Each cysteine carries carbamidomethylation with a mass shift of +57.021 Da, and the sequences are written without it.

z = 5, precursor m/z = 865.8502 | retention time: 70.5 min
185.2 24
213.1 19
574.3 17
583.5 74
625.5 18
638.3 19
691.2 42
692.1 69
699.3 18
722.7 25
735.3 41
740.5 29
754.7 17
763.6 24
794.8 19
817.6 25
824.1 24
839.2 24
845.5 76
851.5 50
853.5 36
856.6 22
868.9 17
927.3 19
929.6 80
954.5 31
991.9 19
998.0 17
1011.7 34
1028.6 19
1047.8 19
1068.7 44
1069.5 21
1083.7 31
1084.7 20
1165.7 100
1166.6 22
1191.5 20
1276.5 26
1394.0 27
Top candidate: VLLALFCHEPCR[Label:13C(6)15N(4)]PLHQLATDSTFSLDQPGGTLDLTLIR[Label:13C(6)15N(4)] (90%)
Formula: C179[13C]12H306N44[15N]8O57S2
Calculated monoisotopic mass: 4324.2251 Da
Matched intensity: 48%
Cleavages seen: 12 of 37
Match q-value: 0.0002
Species: Homo sapiens
Measured neutral mass: 4324.215 Da
Order not shown by the fragments: V1-L2, L3-C7, H8-Q16, L17-D20, T22-Q27, G30-T31, L34-I37
Marked peaks: y1 185.2, b2 213.1, y11^2 583.5, y5 625.5, y6 740.5, b20^3 794.8, b7 817.6, b21^3 824.1, y7 853.5, b8 or y8 954.5, b16^2 991.9, y9 1011.7, y10 1068.7, y10 13C 1069.5, b18^2 or b9 1083.7, y11 1165.7, y11 13C 1166.6, b20^2 1191.5, b24-H2O^2 1394.0

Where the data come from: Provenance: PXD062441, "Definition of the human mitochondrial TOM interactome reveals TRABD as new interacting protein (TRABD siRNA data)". The sample material stems from Homo sapiens. The study maps the human mitochondrial TOM complex interactome and identifies TRABD as a new interactor. In this dataset, HEK293 cells were treated with TRABD siRNA or non-targeting siRNA, SILAC labelled, and lysates were mixed to measure the effect of TRABD knockdown on the cellular proteome, in four biological replicates with a label switch. Sample conditions: strain: HEK293 Flp-In T-REx; material: whole cell lysate; medium: SILAC DMEM high glucose with 10% dialyzed FBS; time: 72 h after siRNA transfection; silac mix: TRABD siRNA versus non-targeting siRNA. The digestion used trypsin. For these measurements the instrument was Orbitrap Ascend and fragmentation was done by HCD. Low-resolution MS/MS; allow 0.5 m/z on fragment masses.